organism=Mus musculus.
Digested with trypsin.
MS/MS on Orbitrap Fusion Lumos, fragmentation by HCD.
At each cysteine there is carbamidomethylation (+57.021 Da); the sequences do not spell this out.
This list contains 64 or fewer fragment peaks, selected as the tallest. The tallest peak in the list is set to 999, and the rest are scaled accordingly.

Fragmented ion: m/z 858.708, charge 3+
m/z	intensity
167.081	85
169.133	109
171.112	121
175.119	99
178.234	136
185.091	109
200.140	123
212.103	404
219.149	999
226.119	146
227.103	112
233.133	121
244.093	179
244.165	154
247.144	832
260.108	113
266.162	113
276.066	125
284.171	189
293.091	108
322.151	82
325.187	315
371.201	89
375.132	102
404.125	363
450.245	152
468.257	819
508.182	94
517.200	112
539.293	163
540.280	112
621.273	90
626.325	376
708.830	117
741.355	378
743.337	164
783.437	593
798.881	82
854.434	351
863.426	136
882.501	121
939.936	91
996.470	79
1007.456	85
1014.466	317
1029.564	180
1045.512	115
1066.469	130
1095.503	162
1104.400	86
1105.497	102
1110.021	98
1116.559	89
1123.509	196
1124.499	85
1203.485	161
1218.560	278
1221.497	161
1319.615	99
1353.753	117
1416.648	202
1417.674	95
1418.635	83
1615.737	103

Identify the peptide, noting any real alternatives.
VFVCDQLES[+79.9663]PTGFCLDSAPSHK (0.99)

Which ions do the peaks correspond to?
284.171: y2+, 371.201: y3+, 468.257: y4+, 539.293: y5+, 626.325: y6+, 741.355: y7+, 854.434: y8+, 1014.466: y9+, 1218.560: y11+, 1319.615: y12+, 1416.648: y13+, 708.830: y13++, 247.144: b2+, 621.273: b5+, 266.162: y2-H2O+, 450.245: y4-H2O+, 226.119: y4-NH3++, 996.470: y9-H2O+, 743.337: y14-H3PO4++, 219.149: a2+, 167.081: internal PS-H2O, 185.091: internal PS, 244.093: internal DQ, 260.108: internal VC, 276.066: internal CD, 322.151: internal PSH, 375.132: internal VCD, 404.125: internal CDQ